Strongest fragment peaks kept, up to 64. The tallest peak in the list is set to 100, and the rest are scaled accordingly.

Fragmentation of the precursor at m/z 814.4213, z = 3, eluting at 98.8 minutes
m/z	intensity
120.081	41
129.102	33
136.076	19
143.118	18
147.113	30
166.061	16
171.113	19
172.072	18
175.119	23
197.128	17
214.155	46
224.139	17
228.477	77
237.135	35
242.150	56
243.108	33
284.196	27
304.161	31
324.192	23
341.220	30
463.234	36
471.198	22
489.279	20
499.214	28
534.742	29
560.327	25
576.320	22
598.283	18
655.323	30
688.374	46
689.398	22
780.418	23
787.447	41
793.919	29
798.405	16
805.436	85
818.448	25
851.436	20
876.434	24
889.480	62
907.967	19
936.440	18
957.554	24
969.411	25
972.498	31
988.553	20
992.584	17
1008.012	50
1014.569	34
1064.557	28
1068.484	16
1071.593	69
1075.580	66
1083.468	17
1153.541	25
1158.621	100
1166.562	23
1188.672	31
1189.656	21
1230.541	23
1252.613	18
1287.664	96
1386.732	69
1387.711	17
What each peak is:
175.119 → y1
304.161 → y2
876.434 → y7
793.919 → y14++
851.436 → y15++
907.967 → y16++
972.498 → y17++
1008.012 → y18++
1064.557 → y19++
172.072 → b2
243.108 → b3
655.323 → y5-NH3
120.081 → imm(F)
Peptide candidates: {"GNAALAELDQLLAVADFGPRDER": "99%"}
PTMs: none | Formula: C105H169N31O36 | Theoretical neutral mass: 2440.2347 Da | Intensity explained: 18% | Bond coverage: 11 of 22 | Source protein: Putative ribosome-binding factor A, mitochondrial (RBFA, Q8N0V3) | Position in protein: 186-208 | Protein's organism: Homo sapiens | Neutral mass: 2440.242 Da | Stretches of unproven order: G1-N2, Q10-D16, F17-D21
Likely co-fragmented peptide: LAPANGMPTGENVISVAELINAMK (3+, m/z 814.09): y1 147.113, y4 463.234, y5 576.320, y6 689.398, y7 818.448, y8 889.480, y9 988.553, y10 1075.580, y11 1188.672

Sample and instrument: The analysed material came from Homo sapiens. Experimental condition: strain: HEK-293T; material: nuclear extract; extract: mNeonGreen-Trap immunoprecipitation. The peptides result from digestion with trypsin. Fragment spectra were generated by HCD and measured on Orbitrap Exploris 480.